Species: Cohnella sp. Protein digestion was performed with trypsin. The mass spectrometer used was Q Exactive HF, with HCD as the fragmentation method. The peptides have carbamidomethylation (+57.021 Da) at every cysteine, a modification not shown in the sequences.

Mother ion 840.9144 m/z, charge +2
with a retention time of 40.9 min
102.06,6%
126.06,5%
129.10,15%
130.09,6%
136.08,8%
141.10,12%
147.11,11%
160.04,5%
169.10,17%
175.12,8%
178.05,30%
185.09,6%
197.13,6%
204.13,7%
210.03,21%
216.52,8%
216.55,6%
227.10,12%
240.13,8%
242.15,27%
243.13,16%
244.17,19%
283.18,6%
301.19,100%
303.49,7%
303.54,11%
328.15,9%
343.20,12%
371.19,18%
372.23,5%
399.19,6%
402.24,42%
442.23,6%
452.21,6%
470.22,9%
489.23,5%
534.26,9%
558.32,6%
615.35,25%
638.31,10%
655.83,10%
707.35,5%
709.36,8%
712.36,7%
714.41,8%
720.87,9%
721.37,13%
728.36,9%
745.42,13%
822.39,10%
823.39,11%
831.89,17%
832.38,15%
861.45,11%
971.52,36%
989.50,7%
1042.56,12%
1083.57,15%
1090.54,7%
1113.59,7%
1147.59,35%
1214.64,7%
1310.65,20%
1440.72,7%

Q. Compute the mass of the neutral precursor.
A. Applying (m/z − 1.00728) × 2 yields 1679.814 Da.

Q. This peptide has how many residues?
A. 17 residues in total.

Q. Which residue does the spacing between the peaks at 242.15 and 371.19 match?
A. Delta = 129.04; match: glutamate (E) (residue mass 129.04).

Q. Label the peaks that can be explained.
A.
| m/z | ion |
|---|---|
| 147.11 | y(1) |
| 204.13 | y(2) |
| 301.19 | y(3) |
| 402.24 | y(4) |
| 558.32 | y(6) |
| 615.35 | y(7) |
| 714.41 | y(8) |
| 861.45 | y(9) |
| 989.50 | y(10) |
| 1090.54 | y(11) |
| 1147.59 | y(12) |
| 1310.65 | y(13) |
| 655.83 | y(13)^2+ |
| 242.15 | b(3) |
| 371.19 | b(4) |
| 534.26 | b(5) |
| 129.10 | y(1)-H2O |
| 130.09 | y(1)-NH3 |
| 283.18 | y(3)-H2O |
| 343.20 | a(4) |
| 243.13 | internal LE |
| 102.06 | imm E |
| 136.08 | imm Y |

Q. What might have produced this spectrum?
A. GALEYGTQM[+15.9949]VGGVTPGK, fairly high